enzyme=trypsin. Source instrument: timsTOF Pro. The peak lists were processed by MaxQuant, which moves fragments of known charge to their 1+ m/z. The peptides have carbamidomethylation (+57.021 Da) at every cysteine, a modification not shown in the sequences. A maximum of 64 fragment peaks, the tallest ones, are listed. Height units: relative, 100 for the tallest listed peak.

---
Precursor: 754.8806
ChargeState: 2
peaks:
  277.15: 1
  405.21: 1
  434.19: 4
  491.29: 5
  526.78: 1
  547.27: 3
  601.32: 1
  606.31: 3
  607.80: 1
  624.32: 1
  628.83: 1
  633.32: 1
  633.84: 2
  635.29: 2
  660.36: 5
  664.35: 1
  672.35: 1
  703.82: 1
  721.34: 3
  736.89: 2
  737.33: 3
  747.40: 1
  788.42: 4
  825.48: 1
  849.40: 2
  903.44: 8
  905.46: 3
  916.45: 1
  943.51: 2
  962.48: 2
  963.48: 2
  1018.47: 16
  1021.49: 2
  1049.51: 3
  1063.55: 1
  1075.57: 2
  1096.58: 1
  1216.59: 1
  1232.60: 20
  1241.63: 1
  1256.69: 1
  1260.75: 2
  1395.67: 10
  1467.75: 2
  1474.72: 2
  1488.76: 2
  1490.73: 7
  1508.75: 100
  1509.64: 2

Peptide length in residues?
Its length is 12 residues.

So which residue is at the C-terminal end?
The residue is lysine (K).

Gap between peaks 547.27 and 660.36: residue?
The peaks are 113.09 apart, matching leucine or isoleucine (L/I) with residue mass 113.08.

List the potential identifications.
LYK(hib)DDQLLDDGK
Assignment confidence: 90%

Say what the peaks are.
277.15 b2+, 491.29 b3+, 547.27 y5+, 606.31 b4+, 607.80 y10-H2O++, 660.36 y6+, 721.34 b5+, 788.42 y7+, 849.40 b6+, 903.44 y8+, 962.48 b7+, 1018.47 y9+, 1075.57 b8+, 1232.60 y10+, 1395.67 y11+, 1508.75 prec+